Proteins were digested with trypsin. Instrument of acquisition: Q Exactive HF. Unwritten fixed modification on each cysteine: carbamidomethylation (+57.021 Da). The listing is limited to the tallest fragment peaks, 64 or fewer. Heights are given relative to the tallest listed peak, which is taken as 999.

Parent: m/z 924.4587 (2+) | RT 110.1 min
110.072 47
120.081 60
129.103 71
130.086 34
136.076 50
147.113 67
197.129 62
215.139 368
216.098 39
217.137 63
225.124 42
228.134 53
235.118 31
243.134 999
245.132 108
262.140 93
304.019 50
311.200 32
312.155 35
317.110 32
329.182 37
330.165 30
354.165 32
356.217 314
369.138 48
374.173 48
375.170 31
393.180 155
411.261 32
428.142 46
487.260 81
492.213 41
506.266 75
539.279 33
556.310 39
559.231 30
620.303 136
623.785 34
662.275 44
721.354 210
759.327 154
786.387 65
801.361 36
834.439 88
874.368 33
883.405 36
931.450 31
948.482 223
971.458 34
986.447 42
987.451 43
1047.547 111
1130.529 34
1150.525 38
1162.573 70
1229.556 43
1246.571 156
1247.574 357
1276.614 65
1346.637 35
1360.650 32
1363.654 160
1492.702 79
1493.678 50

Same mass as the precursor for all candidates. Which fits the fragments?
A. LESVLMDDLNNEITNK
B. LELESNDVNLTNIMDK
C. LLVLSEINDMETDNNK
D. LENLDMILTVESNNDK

B, which is LELESNDVNLTNIMDK. Count the b and y ions that match: 4 for A, 16 for B, 1 for C and 3 for D.

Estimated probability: 99%
Fragment ions: 129.103: y1-H2O; 130.086: y1-NH3; 147.113: y1; 215.139: a2; 216.098: int TN; 217.137: int IM-CO; 225.124: b2-H2O; 228.134: int NL; 243.134: b2; 245.132: int IM; 262.140: y2; 312.155: int LES-H2O; 317.110: int SND; 329.182: int NLT; 330.165: int LES; 356.217: b3; 375.170: y3-H2O; 393.180: y3; 506.266: y4; 620.303: y5; 721.354: y6; 801.361: b7; 834.439: y7; 883.405: b8-NH3; 931.450: y8-NH3; 948.482: y8; 1047.547: y9; 1162.573: y10; 1276.614: y11; 1346.637: y12-NH3; 1363.654: y12; 1492.702: y13